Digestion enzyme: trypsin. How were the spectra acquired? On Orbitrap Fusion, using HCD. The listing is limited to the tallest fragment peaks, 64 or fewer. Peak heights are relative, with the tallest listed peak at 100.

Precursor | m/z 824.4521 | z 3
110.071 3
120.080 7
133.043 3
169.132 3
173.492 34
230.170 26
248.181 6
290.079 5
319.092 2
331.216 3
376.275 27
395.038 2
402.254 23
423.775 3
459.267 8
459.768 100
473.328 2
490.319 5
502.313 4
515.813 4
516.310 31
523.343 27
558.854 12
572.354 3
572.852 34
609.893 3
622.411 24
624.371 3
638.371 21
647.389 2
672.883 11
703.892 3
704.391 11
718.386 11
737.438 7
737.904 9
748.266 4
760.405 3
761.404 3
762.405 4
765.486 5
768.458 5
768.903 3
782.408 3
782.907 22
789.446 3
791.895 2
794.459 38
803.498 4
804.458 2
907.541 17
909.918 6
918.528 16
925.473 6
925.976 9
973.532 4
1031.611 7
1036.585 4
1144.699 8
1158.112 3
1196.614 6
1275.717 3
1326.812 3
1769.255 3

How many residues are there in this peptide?
15 residues long.

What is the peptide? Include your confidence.
[TMT6plex]-TK[TMT6plex]DDIIMC[Carbamidomethyl]EIGDVFK[TMT6plex] - 99%

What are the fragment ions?
y1 at 376.28, y2 at 523.34, y3 at 622.41, y4 at 737.44, y5 at 794.46, y6 at 907.54, y7 at 1036.59, y8 at 1196.61, b1 at 331.22, b3 at 803.50, b3++ at 402.25, b4 at 918.53, b4++ at 459.77, b5 at 1031.61, b5++ at 516.31, b6 at 1144.70, b6++ at 572.85, b7++ at 638.37, b8++ at 718.39, b9++ at 782.91, b12++ at 925.47, y11-NH3++ at 768.90, int C[Carbamidomethyl]E at 290.08, Imm-F at 120.08, Imm-C(cam) at 133.04, tag ion at 230.17, b12++ 13C at 925.98

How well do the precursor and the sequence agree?
The computed m/z is 824.4546; the error is therefore -3.0 ppm.

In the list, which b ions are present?
b1, b3, b4, b5, b6, b7, b8, b9 and b12.

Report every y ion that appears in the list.
y1, y2, y3, y4, y5, y6, y7 and y8.

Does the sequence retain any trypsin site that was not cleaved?
1: after K2.